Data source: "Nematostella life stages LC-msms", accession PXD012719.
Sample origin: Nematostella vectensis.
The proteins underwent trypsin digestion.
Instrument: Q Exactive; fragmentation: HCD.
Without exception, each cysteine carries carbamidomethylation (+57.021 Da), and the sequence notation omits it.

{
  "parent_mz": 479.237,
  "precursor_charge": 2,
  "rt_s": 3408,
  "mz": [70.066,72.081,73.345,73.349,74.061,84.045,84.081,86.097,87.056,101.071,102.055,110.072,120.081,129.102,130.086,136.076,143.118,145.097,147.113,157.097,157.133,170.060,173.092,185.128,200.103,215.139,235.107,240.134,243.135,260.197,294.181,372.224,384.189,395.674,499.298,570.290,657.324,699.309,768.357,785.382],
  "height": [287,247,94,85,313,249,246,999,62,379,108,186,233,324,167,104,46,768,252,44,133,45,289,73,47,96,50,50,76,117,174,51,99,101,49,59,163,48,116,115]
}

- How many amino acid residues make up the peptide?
  8 residues in total.

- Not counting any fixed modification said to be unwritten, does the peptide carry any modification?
  No, none.

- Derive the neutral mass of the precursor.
  (m/z − 1.00728) × 2 = 956.459 Da.

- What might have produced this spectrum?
  #1 TAQSFEFK [99%]

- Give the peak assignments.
  74.061 a1, 84.045 immonium E-18, 84.081 immonium K-17, 101.071 immonium Q, 102.055 immonium E, 120.081 immonium F, 129.102 y1-18, 130.086 y1-17, 145.097 a2, 147.113 y1, 173.092 b2, 294.181 y2, 384.189 y6-18(2+), 570.290 y4, 657.324 y5, 768.357 y6-17, 785.382 y6

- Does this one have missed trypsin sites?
  Zero.